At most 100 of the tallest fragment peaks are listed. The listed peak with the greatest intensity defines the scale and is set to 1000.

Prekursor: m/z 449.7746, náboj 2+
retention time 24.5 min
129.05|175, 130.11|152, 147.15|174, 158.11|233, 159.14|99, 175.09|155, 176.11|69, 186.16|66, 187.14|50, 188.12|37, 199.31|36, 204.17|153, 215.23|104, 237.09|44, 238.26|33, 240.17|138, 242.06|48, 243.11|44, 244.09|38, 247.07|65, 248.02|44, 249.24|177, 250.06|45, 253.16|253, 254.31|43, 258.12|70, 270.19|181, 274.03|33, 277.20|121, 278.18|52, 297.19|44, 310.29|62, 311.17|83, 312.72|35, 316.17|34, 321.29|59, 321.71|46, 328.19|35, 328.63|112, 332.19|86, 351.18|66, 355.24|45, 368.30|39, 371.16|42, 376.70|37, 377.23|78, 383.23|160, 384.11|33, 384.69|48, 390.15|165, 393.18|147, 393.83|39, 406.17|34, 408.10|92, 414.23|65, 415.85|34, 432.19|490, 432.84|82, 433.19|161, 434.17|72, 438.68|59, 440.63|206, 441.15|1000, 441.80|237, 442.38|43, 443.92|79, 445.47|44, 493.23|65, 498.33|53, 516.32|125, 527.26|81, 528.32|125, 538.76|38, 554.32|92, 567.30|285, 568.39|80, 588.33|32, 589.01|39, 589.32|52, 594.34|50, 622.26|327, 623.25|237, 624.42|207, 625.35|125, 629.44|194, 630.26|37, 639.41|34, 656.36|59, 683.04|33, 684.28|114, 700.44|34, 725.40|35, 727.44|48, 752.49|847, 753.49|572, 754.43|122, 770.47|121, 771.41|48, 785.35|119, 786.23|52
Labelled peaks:
147.15  y1
332.19  y3
516.32  y5
629.44  y6
785.35  y7
270.19  b2
383.23  b3
567.30  b5
752.49  b7
498.33  y5-H2O
253.16  b2-NH3
355.24  a3
441.15  precursor-H2O++
384.11  b3 13C
568.39  b5 13C
630.26  y6 13C
786.23  y7 13C
Ranking:
* LRLPSGQK (99%)
Mods: none
Formula: C39H71N13O11
Monoisotopic mass: 897.5396 Da
Intensity explained: 32%
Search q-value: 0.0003
Protein match: 60S ribosomal protein L8 (AB1Y20_016819, A0AB34I923)
Position in protein: 148-155

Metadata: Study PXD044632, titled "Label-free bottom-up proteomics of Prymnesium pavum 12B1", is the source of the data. The sample was sourced from Prymnesium parvum. Recorded for this sample: strain: 12B1; material: lyophilized cell pellet; extract: tryptic peptides (urea/SDS lysate). Digestion protease: trypsin. The instrument in this experiment was Orbitrap Fusion; ions were fragmented by CID. MS2 resolution: low (0.5 m/z tolerance).